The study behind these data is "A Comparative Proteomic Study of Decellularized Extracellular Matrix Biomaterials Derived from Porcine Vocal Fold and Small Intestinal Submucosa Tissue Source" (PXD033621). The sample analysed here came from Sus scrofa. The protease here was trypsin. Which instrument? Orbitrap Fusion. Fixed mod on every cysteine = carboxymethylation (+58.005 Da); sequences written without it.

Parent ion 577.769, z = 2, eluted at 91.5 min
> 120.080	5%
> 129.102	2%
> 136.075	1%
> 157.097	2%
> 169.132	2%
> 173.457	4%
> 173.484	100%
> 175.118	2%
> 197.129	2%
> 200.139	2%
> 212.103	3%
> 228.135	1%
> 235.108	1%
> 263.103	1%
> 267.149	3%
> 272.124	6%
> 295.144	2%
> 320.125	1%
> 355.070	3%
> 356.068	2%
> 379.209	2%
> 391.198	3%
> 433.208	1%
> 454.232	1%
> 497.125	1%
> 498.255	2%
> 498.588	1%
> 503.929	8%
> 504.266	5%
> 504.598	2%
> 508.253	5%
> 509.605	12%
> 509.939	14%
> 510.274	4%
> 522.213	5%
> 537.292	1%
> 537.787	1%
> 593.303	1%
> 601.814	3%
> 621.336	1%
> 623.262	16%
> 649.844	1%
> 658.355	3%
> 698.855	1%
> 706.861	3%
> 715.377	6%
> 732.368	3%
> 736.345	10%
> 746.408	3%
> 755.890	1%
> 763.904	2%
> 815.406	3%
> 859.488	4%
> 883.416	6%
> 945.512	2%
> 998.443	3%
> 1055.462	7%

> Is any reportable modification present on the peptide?
No modification to report.

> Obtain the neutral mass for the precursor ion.
Taking the proton mass 1.00728 off the m/z and then multiplying by 2 gives 1153.523 Da.

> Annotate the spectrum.
y1 +R (175.118) | y3 +WC (522.213) | y4 +T (623.262) | y5 +L (736.345) | y6 +F (883.416) | y7 +D (998.443) | y8 +G (1055.462) | b2 +VG (157.097) | b3 +D (272.124) | y6-H2O^2 (433.208) | a2 (129.102) | internal-GDF (320.125) | F immonium (120.080)

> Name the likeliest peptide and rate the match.
VGDFLTWCR (confidence 99%)

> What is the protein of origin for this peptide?
ADP-ribosyl cyclase/cyclic ADP-ribose hydrolase (A0A8D0U5Z8), residues 145 to 153; the same sequence is also encoded elsewhere (other genes: 14).

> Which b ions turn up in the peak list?
b2 and b3.

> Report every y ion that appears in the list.
y1, y3, y4, y5, y6, y7 and y8.